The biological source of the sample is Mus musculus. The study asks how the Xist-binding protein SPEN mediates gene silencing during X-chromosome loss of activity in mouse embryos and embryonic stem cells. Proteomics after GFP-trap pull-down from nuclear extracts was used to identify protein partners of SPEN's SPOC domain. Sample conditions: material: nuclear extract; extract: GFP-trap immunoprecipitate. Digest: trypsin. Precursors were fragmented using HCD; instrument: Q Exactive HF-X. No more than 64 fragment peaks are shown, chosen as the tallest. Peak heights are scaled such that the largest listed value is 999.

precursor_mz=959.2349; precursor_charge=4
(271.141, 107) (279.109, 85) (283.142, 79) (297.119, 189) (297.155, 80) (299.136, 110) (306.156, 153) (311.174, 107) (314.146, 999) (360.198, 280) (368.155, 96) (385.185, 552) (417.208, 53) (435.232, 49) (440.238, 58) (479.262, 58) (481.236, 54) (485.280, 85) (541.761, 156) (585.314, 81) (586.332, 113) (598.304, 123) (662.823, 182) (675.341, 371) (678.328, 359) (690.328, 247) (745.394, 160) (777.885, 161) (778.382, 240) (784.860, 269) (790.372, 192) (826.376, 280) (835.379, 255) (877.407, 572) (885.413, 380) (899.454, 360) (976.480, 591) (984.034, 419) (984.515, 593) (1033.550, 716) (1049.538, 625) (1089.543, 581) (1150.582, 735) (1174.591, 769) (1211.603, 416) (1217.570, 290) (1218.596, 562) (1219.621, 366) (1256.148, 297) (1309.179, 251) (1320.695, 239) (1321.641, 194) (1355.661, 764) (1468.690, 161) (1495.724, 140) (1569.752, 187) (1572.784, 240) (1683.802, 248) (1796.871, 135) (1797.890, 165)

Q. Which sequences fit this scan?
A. {"NAQAPAHPSAHLEEDTVVAVLNTIHEIVSDSLDNAR": "99%"}

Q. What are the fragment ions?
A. 360.20: y3, 675.34: y6, 790.37: y7, 877.41: y8, 976.48: y9, 1089.54: y10, 1218.60: y11, 1355.66: y12, 678.33: y12^2, 1683.80: y15, 1033.55: y19^2, 1572.78: y29^2, 1150.58: y32^3, 314.15: b3, 385.19: b4, 690.33: b7, 541.76: b11^2, 598.30: b12^2, 662.82: b13^2, 784.86: b15^2, 835.38: b16^2, 297.12: b3-NH3, 368.16: b4-NH3, 826.38: b16-H2O^2, 1174.59: b23-H2O^2, 271.14: int. AQA, 297.16: int. QAP, 306.16: int. PAH, 479.26: int. HEIV

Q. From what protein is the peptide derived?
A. Splicing regulator ARVCF (Arvcf, P98203), residues 761 to 796.

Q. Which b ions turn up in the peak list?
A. b3, b4, b7, b11, b12, b13, b15 and b16.

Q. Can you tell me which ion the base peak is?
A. The ion at m/z 314.146 is b3, corresponding to the first 3 residues (NAQ), charge 1+.

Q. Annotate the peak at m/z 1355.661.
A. Peak at m/z 1355.661, assigned y12: the last 12 residues (HEIVSDSLDNAR), charge 1+.